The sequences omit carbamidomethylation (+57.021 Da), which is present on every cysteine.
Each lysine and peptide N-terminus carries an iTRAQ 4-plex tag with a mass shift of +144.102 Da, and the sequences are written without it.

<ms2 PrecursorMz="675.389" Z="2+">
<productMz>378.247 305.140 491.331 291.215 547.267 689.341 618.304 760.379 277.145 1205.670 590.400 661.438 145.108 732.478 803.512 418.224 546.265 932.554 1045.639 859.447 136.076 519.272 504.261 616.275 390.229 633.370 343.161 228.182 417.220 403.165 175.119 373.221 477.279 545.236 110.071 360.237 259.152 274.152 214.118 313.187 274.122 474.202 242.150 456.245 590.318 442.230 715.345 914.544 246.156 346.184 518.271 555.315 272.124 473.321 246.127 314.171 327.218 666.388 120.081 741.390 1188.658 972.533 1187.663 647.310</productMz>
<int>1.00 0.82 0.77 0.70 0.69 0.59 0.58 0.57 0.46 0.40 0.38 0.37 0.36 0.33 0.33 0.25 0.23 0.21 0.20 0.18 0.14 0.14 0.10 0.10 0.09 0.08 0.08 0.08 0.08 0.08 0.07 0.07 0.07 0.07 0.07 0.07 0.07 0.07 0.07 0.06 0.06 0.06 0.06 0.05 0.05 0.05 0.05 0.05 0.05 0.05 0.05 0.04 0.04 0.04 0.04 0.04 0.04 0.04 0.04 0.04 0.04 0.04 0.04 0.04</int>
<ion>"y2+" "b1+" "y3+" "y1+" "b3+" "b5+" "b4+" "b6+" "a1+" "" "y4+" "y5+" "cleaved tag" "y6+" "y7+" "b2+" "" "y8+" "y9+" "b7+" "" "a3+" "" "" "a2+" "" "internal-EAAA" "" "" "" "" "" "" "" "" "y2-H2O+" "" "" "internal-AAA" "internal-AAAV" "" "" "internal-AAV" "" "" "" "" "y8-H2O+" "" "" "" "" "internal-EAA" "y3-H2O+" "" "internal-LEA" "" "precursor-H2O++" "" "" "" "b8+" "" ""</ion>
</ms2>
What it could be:
- CLEAAAVLSK	secure
Molecular formula: C53[13C]6H104N14[15N]2O17S | Intensity explained: 79% | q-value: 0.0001 | From protein: Pyruvate dehydrogenase E1 component subunit beta, mitochondrial (Pdhb, Q9D051) | Residues: 249-258 | Cleavage: one end was not made by the enzyme | Residues the ladder does not order: none

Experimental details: The sample is from Mus musculus. Sample details: material: sperm; itraq mix: Cmtm4 knockout and wild type. enzyme=trypsin. Source instrument: Q Exactive.